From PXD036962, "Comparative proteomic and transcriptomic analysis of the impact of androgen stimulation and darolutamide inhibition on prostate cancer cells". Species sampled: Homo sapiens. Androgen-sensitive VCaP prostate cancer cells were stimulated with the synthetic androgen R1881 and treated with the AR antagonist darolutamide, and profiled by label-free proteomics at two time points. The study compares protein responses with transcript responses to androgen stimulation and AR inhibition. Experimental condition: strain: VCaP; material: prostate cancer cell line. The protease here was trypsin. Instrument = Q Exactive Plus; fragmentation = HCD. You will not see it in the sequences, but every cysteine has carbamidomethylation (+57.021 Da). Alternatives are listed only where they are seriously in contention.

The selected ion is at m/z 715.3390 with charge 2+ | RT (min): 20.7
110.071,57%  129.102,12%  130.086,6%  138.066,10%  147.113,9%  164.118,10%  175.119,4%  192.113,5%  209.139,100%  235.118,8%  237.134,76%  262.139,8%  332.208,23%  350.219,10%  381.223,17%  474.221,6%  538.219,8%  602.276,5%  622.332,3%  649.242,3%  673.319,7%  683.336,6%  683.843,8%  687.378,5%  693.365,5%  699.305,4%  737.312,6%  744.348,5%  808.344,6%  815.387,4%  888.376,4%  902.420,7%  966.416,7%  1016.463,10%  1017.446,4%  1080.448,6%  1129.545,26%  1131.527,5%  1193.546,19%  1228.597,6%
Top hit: HVINSAAAQM[Oxidation]EDK
Certainty: 99%
Elemental formula: C58H96N18O22S
Calculated monoisotopic mass: 1428.6667 Da
Mass error: -2.3 ppm
Share of listed intensity explained: 85%
Backbone bonds with an ion: 8 of 12
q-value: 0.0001
Taxon: Homo sapiens
Stretches of unproven order: H1-V2, S5-A6, A8-Q9, M10-E11
Assigned peaks:
110.071 → H immonium
129.102 → y1-H2O
130.086 → y1-NH3
147.113 → y1
209.139 → a2
237.134 → b2
262.139 → y2
332.208 → b3-H2O
350.219 → b3
474.221 → y4-CH4SO
538.219 → y4
602.276 → y5-CH4SO
622.332 → b6
649.242 → y5-NH3
673.319 → y6-CH4SO
683.336 → prec-CH4SO 2+
683.843 → prec-CH4SO 2+ M+1
693.365 → b7
737.312 → y6
744.348 → y7-CH4SO
808.344 → y7
815.387 → y8-CH4SO
902.420 → y9-CH4SO
966.416 → y9
1016.463 → y10-CH4SO
1080.448 → y10
1129.545 → y11-CH4SO
1193.546 → y11